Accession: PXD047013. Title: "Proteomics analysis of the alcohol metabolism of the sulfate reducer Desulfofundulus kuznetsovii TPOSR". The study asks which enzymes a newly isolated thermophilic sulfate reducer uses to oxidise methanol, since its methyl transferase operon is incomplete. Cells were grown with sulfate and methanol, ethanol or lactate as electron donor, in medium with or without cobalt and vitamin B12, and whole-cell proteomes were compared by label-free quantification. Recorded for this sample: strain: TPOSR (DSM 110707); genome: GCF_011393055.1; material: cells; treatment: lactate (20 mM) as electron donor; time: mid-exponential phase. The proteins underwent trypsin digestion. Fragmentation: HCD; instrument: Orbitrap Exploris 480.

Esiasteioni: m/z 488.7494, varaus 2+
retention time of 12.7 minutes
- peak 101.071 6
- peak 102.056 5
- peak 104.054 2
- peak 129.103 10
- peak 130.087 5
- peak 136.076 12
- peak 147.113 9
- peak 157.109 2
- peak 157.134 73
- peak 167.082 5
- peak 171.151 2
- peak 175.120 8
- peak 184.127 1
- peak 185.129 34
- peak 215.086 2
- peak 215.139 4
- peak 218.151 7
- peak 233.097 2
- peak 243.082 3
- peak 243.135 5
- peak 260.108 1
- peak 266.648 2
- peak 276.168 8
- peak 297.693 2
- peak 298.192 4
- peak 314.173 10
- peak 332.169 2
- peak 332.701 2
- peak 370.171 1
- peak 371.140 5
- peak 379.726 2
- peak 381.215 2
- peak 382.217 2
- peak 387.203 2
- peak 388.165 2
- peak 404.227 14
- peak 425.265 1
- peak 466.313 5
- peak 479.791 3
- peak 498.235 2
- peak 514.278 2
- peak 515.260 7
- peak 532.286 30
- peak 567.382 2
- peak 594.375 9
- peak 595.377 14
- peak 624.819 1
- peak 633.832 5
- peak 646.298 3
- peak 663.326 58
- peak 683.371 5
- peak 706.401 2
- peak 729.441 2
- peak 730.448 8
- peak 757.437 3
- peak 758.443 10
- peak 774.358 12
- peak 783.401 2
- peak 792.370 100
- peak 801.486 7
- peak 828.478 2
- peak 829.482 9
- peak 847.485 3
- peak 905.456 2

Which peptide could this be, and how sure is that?
* ALEMQQTR, probability 99%

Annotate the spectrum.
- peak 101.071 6 immonium Q
- peak 102.056 5 immonium E
- peak 104.054 2 immonium M
- peak 129.103 10 none
- peak 130.087 5 none
- peak 136.076 12 none
- peak 147.113 9 none
- peak 157.109 2 y1-H2O
- peak 157.134 73 a2
- peak 167.082 5 none
- peak 171.151 2 none
- peak 175.120 8 y1
- peak 184.127 1 none
- peak 185.129 34 b2
- peak 215.086 2 none
- peak 215.139 4 int LE-CO
- peak 218.151 7 none
- peak 233.097 2 none
- peak 243.082 3 none
- peak 243.135 5 int LE
- peak 260.108 1 int MQ
- peak 266.648 2 y4 2+
- peak 276.168 8 y2
- peak 297.693 2 none
- peak 298.192 4 none
- peak 314.173 10 b3
- peak 332.169 2 y5 2+
- peak 332.701 2 none
- peak 370.171 1 none
- peak 371.140 5 none
- peak 379.726 2 none
- peak 381.215 2 none
- peak 382.217 2 none
- peak 387.203 2 y3-NH3
- peak 388.165 2 int MQQ
- peak 404.227 14 y3
- peak 425.265 1 none
- peak 466.313 5 none
- peak 479.791 3 none
- peak 498.235 2 none
- peak 514.278 2 y4-H2O
- peak 515.260 7 y4-NH3
- peak 532.286 30 y4
- peak 567.382 2 none
- peak 594.375 9 none
- peak 595.377 14 none
- peak 624.819 1 none
- peak 633.832 5 none
- peak 646.298 3 y5-NH3
- peak 663.326 58 y5
- peak 683.371 5 none
- peak 706.401 2 none
- peak 729.441 2 none
- peak 730.448 8 none
- peak 757.437 3 none
- peak 758.443 10 none
- peak 774.358 12 y6-H2O
- peak 783.401 2 none
- peak 792.370 100 y6
- peak 801.486 7 none
- peak 828.478 2 none
- peak 829.482 9 none
- peak 847.485 3 none
- peak 905.456 2 y7
Likely also present: RIPVQYAK, 2+, precursor 487.80. Ions: y1 147.113, y2 218.151, y3 381.215, b4 466.313, b5 594.375, b6 757.437, b7 828.478